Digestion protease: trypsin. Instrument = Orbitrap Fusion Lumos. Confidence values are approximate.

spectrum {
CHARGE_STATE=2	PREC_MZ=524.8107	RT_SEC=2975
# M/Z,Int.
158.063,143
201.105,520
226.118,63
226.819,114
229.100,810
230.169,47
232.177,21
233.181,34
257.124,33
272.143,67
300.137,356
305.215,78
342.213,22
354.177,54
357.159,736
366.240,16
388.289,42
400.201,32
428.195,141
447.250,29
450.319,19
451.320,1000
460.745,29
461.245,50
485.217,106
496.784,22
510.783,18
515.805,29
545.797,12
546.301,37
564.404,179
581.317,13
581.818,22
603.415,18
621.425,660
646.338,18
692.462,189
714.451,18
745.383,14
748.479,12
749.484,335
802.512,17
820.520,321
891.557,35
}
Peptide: MPQALGK(tmtpro)
How sure: 0.45
Competing matches: MPQAGLK(tmtpro) (prob. 0.35)
The peaks leave doubt about the order of one residue pair.
Ion assignments, assuming the first: 451.320 y1 | 621.425 y3 | 692.462 y4 | 820.520 y5 | 229.100 b2 | 357.159 b3 | 428.195 b4 | 603.415 y3-H2O | 201.105 a2 | 400.201 a4 | 515.805 precursor-H2O^2+ | 226.118 internal-PQ | 305.215 whole tag